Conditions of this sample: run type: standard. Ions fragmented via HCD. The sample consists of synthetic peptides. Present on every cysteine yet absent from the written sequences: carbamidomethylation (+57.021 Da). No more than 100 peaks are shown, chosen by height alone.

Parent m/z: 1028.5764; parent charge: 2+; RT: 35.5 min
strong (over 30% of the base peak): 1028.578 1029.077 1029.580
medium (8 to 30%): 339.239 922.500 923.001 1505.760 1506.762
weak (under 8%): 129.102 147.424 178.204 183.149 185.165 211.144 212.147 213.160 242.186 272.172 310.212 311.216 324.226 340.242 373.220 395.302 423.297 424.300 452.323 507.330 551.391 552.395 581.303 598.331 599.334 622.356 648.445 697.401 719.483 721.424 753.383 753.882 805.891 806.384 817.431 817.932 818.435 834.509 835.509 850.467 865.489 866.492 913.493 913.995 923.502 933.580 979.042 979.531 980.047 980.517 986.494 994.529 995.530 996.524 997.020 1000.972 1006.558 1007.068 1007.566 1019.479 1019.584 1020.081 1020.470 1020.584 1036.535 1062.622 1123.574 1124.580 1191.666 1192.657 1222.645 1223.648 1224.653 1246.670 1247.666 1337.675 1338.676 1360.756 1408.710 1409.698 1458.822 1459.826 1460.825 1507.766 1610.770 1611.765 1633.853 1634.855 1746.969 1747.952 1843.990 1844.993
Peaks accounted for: 183.149 -> internal-LP-CO, 185.165 -> a2, 211.144 -> internal-LP, 212.147 -> internal-LP+i, 213.160 -> b2, 242.186 -> internal-IK, 272.172 -> y2, 310.212 -> b3, 311.216 -> b3+i, 324.226 -> internal-LPI, 339.239 -> internal-PIK, 340.242 -> internal-PIK+i, 373.220 -> y3, 395.302 -> a4, 423.297 -> b4, 424.300 -> b4+i, 452.323 -> internal-LPIK, 507.330 -> internal-PIKPA, 551.391 -> b5, 552.395 -> b5+i, 581.303 -> y5-NH3, 598.331 -> y5, 599.334 -> y5+i, 622.356 -> internal-PIKPAD, 648.445 -> b6, 697.401 -> y6, 719.483 -> b7, 753.383 -> y14(2+), 753.882 -> y14(2+)+i, 817.431 -> y15(2+), 817.932 -> y15(2+)+i, 818.435 -> y15(2+)+2i, 834.509 -> b8, 835.509 -> b8+i, 865.489 -> y8, 866.492 -> y8+i, 913.493 -> y17-H2O(2+), 913.995 -> y17-NH3(2+), 922.500 -> y17(2+), 923.001 -> y17(2+)+i, 923.502 -> y17(2+)+2i, 933.580 -> b9, 979.042 -> y18(2+), 994.529 -> y9, 995.530 -> y9+i, 996.524 -> y9+2i, 1028.578 -> parent(2+), 1029.077 -> parent(2+)+i, 1029.580 -> parent(2+)+2i, 1062.622 -> b10, 1123.574 -> y10, 1124.580 -> y10+i, 1191.666 -> b11, 1222.645 -> y11, 1223.648 -> y11+i, 1224.653 -> y11+2i, 1337.675 -> y12, 1338.676 -> y12+i, 1408.710 -> y13, 1458.822 -> b14, 1459.826 -> b14+i, 1460.825 -> b14+2i, 1505.760 -> y14, 1506.762 -> y14+i, 1507.766 -> y14+2i, 1633.853 -> y15, 1634.855 -> y15+i, 1843.990 -> y17, 1844.993 -> y17+i
Hits:
1. VLPIKPADVEEPAVPQTPR - 99%
Chemical formula: C93H154N24O28 | Monoisotopic mass: 2055.1364 Da | Observed mass: 2055.138 Da | Order not shown by the fragments: P12-A13, P15-Q16, P18-R19